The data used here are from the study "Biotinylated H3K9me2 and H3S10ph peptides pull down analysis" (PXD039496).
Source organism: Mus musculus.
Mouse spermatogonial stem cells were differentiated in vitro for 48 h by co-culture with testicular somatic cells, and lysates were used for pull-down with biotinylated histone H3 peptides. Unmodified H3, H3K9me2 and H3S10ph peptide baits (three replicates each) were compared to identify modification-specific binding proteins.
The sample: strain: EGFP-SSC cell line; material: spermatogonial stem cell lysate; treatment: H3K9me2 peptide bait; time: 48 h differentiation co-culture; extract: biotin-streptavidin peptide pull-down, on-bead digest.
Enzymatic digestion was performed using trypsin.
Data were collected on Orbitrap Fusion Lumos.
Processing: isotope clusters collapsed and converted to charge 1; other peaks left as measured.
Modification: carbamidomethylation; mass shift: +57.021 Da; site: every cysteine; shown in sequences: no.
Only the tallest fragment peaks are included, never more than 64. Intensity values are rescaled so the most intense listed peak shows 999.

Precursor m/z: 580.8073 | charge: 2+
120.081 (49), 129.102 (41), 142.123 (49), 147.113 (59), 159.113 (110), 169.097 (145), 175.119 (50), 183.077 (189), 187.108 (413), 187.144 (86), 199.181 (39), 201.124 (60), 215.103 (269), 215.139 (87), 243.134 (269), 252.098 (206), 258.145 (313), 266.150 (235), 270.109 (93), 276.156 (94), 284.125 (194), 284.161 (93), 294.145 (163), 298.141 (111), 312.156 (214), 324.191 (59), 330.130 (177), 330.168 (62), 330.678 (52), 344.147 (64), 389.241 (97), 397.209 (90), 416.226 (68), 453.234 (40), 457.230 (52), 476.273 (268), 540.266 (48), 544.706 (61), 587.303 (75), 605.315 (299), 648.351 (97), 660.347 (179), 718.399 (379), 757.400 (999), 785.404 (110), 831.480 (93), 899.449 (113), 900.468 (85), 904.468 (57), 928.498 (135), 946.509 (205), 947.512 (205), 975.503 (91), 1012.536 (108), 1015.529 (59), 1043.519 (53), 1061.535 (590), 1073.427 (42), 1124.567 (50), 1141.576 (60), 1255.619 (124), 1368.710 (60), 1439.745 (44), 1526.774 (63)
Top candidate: VDS[Formyl]LLESLEK
ID confidence: highly likely, 90%
Modified residues: formylation on S3; Molecular formula: C50H85N11O20; Precursor mass error: +2.4 ppm; Measured neutral mass: 1159.600 Da; Residues the ladder does not order: none
Fragment annotation:
120.081 49 unassigned
129.102 41 y1-18
142.123 49 unassigned
147.113 59 y1
159.113 110 unassigned
169.097 145 unassigned
175.119 50 unassigned
183.077 189 unassigned
187.108 413 a2
187.144 86 unassigned
199.181 39 unassigned
201.124 60 unassigned
215.103 269 b2
215.139 87 unassigned
243.134 269 unassigned
252.098 206 unassigned
258.145 313 y2-18
266.150 235 unassigned
270.109 93 unassigned
276.156 94 y2
284.125 194 unassigned
284.161 93 unassigned
294.145 163 unassigned
298.141 111 unassigned
312.156 214 LES-18 internal
324.191 59 unassigned
330.130 177 b3
330.168 62 LES internal
330.678 52 unassigned
344.147 64 DS[Formyl]L internal
389.241 97 y3
397.209 90 unassigned
416.226 68 unassigned
453.234 40 unassigned
457.230 52 DS[Formyl]LL internal
476.273 268 y4
540.266 48 unassigned
544.706 61 unassigned
587.303 75 y5-18
605.315 299 y5
648.351 97 unassigned
660.347 179 unassigned
718.399 379 y6
757.400 999 unassigned
785.404 110 unassigned
831.480 93 y7
899.449 113 unassigned
900.468 85 unassigned
904.468 57 unassigned
928.498 135 y8-18
946.509 205 y8
947.512 205 y8 iso1
975.503 91 unassigned
1012.536 108 unassigned
1015.529 59 unassigned
1043.519 53 y9-18
1061.535 590 y9
1073.427 42 unassigned
1124.567 50 unassigned
1141.576 60 unassigned
1255.619 124 unassigned
1368.710 60 unassigned
1439.745 44 unassigned
1526.774 63 unassigned